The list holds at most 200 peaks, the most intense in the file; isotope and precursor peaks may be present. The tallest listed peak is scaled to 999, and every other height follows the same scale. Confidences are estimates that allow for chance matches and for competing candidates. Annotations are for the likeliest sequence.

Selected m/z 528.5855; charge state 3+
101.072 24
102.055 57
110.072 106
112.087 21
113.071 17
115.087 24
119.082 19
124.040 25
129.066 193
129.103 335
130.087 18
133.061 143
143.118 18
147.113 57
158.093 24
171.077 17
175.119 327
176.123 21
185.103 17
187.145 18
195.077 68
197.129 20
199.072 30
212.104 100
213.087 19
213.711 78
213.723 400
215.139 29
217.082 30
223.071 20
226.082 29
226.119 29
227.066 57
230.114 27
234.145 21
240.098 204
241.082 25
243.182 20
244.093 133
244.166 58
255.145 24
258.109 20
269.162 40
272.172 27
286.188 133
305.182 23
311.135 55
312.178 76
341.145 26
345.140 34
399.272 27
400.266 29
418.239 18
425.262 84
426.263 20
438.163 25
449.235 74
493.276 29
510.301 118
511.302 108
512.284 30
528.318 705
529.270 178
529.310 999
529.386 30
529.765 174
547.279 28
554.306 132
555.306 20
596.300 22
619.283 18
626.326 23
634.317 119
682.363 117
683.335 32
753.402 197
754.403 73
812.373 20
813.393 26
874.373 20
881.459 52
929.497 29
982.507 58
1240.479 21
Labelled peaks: 175.119 = y1, 312.178 = y2, 425.262 = y3, 554.306 = y4, 682.363 = y5, 753.402 = y6, 881.459 = y7, 982.507 = y8, 258.109 = b2, 158.093 = y1-NH3, 240.098 = b2-H2O, 241.082 = b2-NH3, 341.145 = b3-H2O, 102.055 = a1, 230.114 = a2, 345.140 = internal QTD, 101.072 = imm. Q, 110.072 = imm. H, 112.087 = imm. R-NH3, 176.123 = y1 isotope, 426.263 = y3 isotope, 555.306 = y4 isotope, 754.403 = y6 isotope
Interpretation: EQTDQTQAQELHR
Reliability: very strong
Other candidates: none
Theoretical neutral mass: 1582.7336 Da
Intensity explained: 25%
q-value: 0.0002
Neutral mass: 1582.735 Da

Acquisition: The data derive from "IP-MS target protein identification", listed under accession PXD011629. Antibody cross-linked to CNBr-activated Sepharose 4B, pull-down from membrane or nuclear extracts; target band excised from Coomassie-stained SDS-PAGE, in-gel digested; LC-MS/MS on Q Exactive or LTQ Orbitrap Velos. Enzyme used for proteolysis: trypsin. For these spectra the fragmentation method was HCD.